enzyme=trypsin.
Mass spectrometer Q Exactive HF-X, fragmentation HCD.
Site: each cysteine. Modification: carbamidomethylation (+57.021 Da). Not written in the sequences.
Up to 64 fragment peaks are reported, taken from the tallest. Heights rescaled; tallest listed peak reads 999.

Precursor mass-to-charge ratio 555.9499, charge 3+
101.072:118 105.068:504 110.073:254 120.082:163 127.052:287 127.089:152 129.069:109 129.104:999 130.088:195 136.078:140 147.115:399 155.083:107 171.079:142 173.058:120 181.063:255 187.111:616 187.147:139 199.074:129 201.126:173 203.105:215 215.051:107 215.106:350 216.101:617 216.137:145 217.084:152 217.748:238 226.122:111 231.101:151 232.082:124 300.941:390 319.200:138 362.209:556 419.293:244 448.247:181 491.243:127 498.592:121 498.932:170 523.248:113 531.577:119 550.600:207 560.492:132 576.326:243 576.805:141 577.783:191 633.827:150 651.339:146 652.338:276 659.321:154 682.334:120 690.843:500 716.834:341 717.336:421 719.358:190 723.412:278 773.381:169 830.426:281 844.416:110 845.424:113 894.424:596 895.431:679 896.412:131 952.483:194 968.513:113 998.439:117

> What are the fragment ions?
* 120.08 = Imm-F
* 129.10 = y1-H2O
* 130.09 = y1-NH3
* 147.12 = y1
* 173.06 = b2
* 201.13 = y2-NH3
* 319.20 = y3
* 362.21 = y6^2+
* 448.25 = y4
* 633.83 = y11^2+
* 682.33 = y12-NH3^2+
* 690.84 = y12^2+
* 723.41 = y6
* 952.48 = y8

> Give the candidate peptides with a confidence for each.
1. GDINDKANDFKETAK (almost certain)